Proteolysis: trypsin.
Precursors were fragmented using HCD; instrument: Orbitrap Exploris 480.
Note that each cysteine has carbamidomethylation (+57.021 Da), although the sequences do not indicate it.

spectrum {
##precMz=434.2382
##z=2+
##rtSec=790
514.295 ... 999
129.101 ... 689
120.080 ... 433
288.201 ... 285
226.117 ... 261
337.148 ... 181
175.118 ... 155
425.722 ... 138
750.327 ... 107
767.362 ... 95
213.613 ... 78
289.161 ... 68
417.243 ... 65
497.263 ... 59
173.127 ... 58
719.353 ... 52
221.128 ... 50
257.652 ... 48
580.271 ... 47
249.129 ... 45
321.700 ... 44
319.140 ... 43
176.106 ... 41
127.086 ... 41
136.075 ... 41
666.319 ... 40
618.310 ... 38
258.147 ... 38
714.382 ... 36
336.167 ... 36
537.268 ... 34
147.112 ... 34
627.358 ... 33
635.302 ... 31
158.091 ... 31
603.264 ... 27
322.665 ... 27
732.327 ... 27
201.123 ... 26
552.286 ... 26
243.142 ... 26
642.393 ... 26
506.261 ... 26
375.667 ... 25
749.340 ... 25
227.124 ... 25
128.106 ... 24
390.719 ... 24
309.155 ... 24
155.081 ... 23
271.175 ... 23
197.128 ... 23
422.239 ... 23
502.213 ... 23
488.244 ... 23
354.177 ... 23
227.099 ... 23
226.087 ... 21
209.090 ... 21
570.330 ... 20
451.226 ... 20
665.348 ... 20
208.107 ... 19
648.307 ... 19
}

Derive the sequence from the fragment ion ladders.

The neutral mass of the precursor (m/z 434.2382, 2+) is 866.462 Da.

y ladder, read from the C-terminal end, beginning with water plus a proton (19.018):
y1 175.118: +156.100 = R
y2 288.201: +113.083 = L/I
y3 417.243: +129.042 = E
y4 514.295: +97.052 = P
y5 642.393: +128.098 = K
The last y ion falls 225.08 short of MH+, which corresponds to a gap of unknown composition

b series, N-terminal residue first, counted from a proton (1.007):
b? 354.177: +353.170 = a gap of unknown composition
b? 451.226: +97.049 = P
b? 580.271: +129.045 = E
Last b ion to whole peptide (MH+, less water): 269.19 = a mass that would fit L/I + R

Putting the steps together: <gap 225.08>KPELR. This is not a full sequence. Read L as L or I.

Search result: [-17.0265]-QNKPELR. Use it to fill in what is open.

- [-17.0265]-QN: calculated 225.075, observed 225.08
Its calculated mass is 866.461 Da, and the precursor gives 866.462.

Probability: 99%
Annotation: y4 514.295, y2 288.201, b4^2+ 226.117, b3-NH3 337.148, y1 175.118, prec-NH3^2+ 425.722, y3 417.243, y4-NH3 497.263, y4^2+ 257.652, b5 580.271, y5^2+ 321.700, b3-H2O 336.167, y1-NH3 158.091, NK internal 243.142, y5 642.393, y2-NH3 271.175, b3 354.177, b4 451.226